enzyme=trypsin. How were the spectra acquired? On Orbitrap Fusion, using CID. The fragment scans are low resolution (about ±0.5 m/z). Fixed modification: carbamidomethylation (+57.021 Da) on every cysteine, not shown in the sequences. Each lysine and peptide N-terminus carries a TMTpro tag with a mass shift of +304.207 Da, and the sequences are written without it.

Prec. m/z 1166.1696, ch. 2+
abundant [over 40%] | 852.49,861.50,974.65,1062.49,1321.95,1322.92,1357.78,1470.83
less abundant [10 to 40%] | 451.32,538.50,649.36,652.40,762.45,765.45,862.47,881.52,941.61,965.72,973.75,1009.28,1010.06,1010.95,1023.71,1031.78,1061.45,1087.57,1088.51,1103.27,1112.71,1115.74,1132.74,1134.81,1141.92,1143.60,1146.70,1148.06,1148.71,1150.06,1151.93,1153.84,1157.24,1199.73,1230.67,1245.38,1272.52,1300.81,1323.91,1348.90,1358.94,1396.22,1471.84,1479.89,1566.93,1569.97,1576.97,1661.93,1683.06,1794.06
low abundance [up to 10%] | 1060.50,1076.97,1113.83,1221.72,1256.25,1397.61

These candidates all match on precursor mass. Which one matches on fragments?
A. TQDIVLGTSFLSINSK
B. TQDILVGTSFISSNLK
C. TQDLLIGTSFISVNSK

Answer: A (TQDIVLGTSFLSINSK). Totals of matched b and y ions: 22 for A, 17 for B and 9 for C.

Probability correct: 0.99
Marked peaks: 451.32: y1 +K; 538.50: y2 +S; 652.40: y3 +N; 765.45: y4 +I; 852.49: y5 +S; 965.72: y6 +L; 1112.71: y7 +F; 1199.73: y8 +S; 1300.81: y9 +T; 1357.78: y10 +G; 1470.83: y11 +L; 1569.97: y12 +V; 1683.06: y13 +I; 649.36: b3 +TQD; 762.45: b4 +I; 861.50: b5 +V; 974.65: b6 +L; 1132.74: b8 +GT; 1479.89: b11 +SFL; 1566.93: b12 +S; 1794.06: b14 +IN; 1115.74: b8-NH3; 1661.93: b13-H2O; 1157.24: p-H2O++; 862.47: b5 M+1; 1113.83: y7 M+1; 1358.94: y10 M+1; 1471.84: y11 M+1